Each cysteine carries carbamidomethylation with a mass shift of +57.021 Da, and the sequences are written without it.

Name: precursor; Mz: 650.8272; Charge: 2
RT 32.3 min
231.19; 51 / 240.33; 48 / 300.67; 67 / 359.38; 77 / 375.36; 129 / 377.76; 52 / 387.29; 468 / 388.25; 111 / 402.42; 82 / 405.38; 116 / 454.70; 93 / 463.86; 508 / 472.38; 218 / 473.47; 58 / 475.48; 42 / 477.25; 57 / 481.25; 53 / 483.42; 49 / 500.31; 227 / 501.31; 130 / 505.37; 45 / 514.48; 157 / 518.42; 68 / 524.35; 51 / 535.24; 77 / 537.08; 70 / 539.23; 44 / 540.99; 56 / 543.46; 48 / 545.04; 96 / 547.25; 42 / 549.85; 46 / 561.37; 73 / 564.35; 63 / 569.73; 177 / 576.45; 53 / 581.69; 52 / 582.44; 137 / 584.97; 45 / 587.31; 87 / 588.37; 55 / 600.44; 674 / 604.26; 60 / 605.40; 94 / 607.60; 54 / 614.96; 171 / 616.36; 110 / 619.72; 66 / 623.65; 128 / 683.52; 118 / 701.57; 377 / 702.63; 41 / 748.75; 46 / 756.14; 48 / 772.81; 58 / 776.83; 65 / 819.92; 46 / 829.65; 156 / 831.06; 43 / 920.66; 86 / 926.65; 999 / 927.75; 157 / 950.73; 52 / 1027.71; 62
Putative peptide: GSETPGATPGLGTR (prob. 0.90)
Molecular formula: C53H89N17O21; Calculated mass: 1299.6419 Da; Matched intensity: 48%; Bonds covered: 4 of 13; Measured neutral mass: 1299.640 Da; Order taken from the database: G1-E3, G6-A7, T8-R14
Marked peaks:
mz,ion
375.36,b4
463.86,y10²⁺
472.38,b5
473.47,b5 M+1
514.48,y11²⁺
582.44,b7-H2O
600.44,b7 or y6
683.52,y7-H2O or b8-H2O
701.57,y7
702.63,y7 M+1
829.65,y9
926.65,y10
927.75,y10 M+1
1027.71,y11

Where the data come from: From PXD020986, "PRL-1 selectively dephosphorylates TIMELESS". Organism: Drosophila melanogaster. Sample conditions: strain: S2; material: cells, immunoprecipitated gel band. The digesting enzyme was trypsin. Precursors were fragmented using CID; instrument: LTQ Orbitrap Elite. MS2 resolution: low (0.5 m/z tolerance).